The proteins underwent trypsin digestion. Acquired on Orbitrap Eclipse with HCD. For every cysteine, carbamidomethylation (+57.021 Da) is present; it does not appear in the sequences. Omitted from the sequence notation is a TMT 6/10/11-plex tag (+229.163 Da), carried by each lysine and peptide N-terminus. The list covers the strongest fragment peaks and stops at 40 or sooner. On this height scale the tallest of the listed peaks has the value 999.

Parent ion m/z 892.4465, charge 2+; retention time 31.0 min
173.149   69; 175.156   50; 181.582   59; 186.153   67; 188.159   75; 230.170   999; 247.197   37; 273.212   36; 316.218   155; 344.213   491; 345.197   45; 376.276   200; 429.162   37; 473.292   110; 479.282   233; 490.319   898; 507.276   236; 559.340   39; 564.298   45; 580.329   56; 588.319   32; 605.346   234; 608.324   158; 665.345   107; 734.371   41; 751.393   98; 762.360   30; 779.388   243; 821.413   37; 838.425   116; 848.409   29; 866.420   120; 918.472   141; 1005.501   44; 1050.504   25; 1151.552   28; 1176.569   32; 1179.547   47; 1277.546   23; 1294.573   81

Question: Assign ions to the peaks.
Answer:
230.170 whole tag
490.319 y2
344.213 b1
779.388 b5
507.276 b2
605.346 y3
479.282 a2
376.276 y1
608.324 b3
316.218 a1
918.472 y6
866.420 b6
838.425 a6
473.292 y2-NH3
665.345 b4
751.393 a5
1294.573 b10
580.329 a3
1179.547 b9
1005.501 y7
429.162 int. PSEN[Deamidated]
821.413 y5
588.319 y3-NH3
1176.569 y9
762.360 b5-NH3
848.409 b6-H2O
1151.552 a9
1050.504 b8
1277.546 b10-NH3

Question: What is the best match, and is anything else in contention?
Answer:
1. NYTGNSPSEN[Deamidated]NK, high

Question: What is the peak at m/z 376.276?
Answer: The peak at m/z 376.276 belongs to y1, i.e. the last residue (K), charge 1+.

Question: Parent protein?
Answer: Merozoite surface protein 1 (MSP1, Q8I0U8), residues 1215 to 1226.